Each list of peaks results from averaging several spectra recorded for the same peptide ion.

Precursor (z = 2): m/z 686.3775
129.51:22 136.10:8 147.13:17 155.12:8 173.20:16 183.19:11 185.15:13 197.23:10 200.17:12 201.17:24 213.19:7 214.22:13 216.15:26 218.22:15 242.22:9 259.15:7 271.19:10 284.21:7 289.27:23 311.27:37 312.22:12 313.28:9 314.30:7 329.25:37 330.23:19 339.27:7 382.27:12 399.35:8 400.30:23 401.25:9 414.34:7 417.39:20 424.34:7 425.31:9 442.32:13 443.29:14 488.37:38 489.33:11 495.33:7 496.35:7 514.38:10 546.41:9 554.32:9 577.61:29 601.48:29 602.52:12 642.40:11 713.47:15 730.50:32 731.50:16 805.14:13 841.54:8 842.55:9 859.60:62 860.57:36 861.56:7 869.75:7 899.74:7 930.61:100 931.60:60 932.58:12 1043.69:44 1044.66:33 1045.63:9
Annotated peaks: 930.61 (y9), 859.60 (y8), 931.60 (y9 13C), 1043.69 (y10), 488.37 (y5), 311.27 (b3-H2O), 329.25 (b3), 860.57 (y8 13C), 1044.66 (y10 13C), 730.50 (y7), 601.48 (y6), 201.17 (b2), 289.27 (y3), 400.30 (y4-NH3), 417.39 (y4), 147.13 (y1), 731.50 (y7 13C), 173.20 (a2), 218.22 (y2), 713.47 (y7-NH3), 442.32 (b4), 602.52 (y6 13C), 642.40 (b6), 489.33 (y5 13C), 183.19 (b2-H2O), 271.19 (y3-H2O), 425.31 (b4-NH3), 842.55 (y8-NH3), 841.54 (y8-H2O), 399.35 (y4-H2O), 414.34 (a4), 496.35 (b5-NH3), 424.34 (b4-H2O), 495.33 (b5-H2O)
Peptide: LSQLAEEIAQAAK (secure)
Molecular formula: C59H102N16O21 | Theoretical neutral mass: 1370.7405 Da

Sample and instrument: Derived from Zea mays. Spectra were acquired by HCD fragmentation. MS2 resolution: low (0.5 m/z tolerance).